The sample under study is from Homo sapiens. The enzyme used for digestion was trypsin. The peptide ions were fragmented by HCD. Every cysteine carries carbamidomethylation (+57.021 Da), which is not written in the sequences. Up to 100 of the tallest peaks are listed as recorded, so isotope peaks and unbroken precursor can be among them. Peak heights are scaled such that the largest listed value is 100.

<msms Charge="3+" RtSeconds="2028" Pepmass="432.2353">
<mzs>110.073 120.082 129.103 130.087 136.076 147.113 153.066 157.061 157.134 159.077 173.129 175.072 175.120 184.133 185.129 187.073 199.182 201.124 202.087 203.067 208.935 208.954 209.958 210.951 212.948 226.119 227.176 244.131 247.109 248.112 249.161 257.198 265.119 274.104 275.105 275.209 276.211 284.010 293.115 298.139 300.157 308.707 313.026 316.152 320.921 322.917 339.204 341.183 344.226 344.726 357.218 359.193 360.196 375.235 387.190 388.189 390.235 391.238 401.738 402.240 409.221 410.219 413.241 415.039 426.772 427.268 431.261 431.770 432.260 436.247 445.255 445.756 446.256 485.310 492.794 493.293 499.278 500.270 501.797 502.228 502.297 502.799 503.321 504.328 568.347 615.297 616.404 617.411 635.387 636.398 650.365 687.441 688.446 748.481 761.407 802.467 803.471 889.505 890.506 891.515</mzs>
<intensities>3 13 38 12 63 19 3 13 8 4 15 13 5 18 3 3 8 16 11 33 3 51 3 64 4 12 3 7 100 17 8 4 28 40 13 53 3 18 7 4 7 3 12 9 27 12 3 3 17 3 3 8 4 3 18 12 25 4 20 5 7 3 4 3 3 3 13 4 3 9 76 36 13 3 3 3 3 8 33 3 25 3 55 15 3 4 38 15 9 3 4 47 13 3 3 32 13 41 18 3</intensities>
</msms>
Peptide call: EYLSDALLDKK - 0.99
PTMs: none | Elemental formula: C58H95N13O20 | Calculated mass: 1293.6816 Da | Protein: Kinase D-interacting substrate of 220 kDa (KIDINS220, Q9ULH0) | Residues: 1571-1581 | Neutral mass: 1293.684 Da | Order not shown by the fragments: E1-Y2
Ions assigned: [(129.103, "y1-H2O"), (130.087, "y1-NH3"), (136.076, "immonium Y"), (147.113, "y1"), (157.134, "AL-CO internal"), (159.077, "DA-CO internal"), (173.129, "LS-CO internal"), (175.072, "SD-CO internal"), (185.129, "AL internal"), (187.073, "DA internal"), (199.182, "LL-CO internal"), (201.124, "LS internal"), (203.067, "SD internal"), (227.176, "LL internal"), (244.131, "DK internal"), (257.198, "y2-H2O"), (265.119, "a2"), (274.104, "SDA internal"), (275.105, "SDA internal isotope"), (275.209, "y2"), (276.211, "y2 isotope"), (293.115, "b2"), (298.139, "LSD-H2O internal"), (300.157, "DAL internal"), (308.707, "y5²⁺"), (316.152, "LSD internal"), (344.226, "y6²⁺"), (344.726, "y6²⁺ isotope"), (387.190, "LSDA internal"), (390.235, "y3"), (391.238, "y3 isotope"), (401.738, "y7²⁺"), (402.240, "y7²⁺ isotope"), (413.241, "DALL internal"), (436.247, "y8-H2O²⁺"), (445.255, "y8²⁺"), (445.756, "y8²⁺ isotope"), (446.256, "y8²⁺ 2nd isotope"), (485.310, "y4-H2O"), (492.794, "y9-H2O²⁺"), (501.797, "y9²⁺"), (502.297, "y9²⁺ isotope"), (502.799, "y9²⁺ 2nd isotope"), (503.321, "y4"), (504.328, "y4 isotope"), (616.404, "y5"), (617.411, "y5 isotope"), (687.441, "y6"), (688.446, "y6 isotope"), (802.467, "y7"), (803.471, "y7 isotope"), (889.505, "y8"), (890.506, "y8 isotope"), (891.515, "y8 2nd isotope")]